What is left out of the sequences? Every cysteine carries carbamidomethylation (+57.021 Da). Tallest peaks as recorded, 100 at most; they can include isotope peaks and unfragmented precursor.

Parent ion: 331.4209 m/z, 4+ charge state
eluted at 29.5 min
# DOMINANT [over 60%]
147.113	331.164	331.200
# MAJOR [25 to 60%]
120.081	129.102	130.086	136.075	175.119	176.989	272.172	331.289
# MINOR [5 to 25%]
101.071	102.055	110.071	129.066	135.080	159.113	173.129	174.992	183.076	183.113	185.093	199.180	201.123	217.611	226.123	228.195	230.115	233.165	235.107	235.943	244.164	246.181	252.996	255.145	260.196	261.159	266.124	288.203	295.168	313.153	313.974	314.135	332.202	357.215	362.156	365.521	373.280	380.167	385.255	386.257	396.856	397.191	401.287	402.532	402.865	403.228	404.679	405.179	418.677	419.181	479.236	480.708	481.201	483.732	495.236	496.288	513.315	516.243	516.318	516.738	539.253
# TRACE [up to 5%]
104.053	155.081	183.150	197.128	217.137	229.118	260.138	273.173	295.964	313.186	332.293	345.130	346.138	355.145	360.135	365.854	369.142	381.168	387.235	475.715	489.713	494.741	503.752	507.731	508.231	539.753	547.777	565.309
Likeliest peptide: VEAQLQELQVK with a calcium ion in place of two protons (+37.947 Da) (unlocalised), 90%
Taxon: Homo sapiens
Observed mass: 1321.654 Da
Peak assignments:
147.113,y1+
129.102,y1-H2O+
130.086,y1-NH3+
201.123,a2+
357.215,y3-NH3+
101.071,Q immonium
102.055,E immonium
246.181,y2+
244.164,y4++
229.118,b2+
547.777,y9++

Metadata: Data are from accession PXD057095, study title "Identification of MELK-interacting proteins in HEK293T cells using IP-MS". In terms of species, the sample is from Homo sapiens. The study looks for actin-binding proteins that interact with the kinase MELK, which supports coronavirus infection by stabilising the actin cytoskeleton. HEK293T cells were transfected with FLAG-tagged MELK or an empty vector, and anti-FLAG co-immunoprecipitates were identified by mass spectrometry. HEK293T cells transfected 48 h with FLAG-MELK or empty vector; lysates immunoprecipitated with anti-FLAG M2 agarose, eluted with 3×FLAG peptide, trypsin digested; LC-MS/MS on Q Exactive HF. Recorded for this sample: strain: HEK293T; material: cell lysate; extract: anti-FLAG immunoprecipitate, 3×FLAG peptide eluate; time: 48 h after transfection. Enzyme: trypsin. Spectra were acquired by HCD fragmentation; the instrument was Q Exactive HF.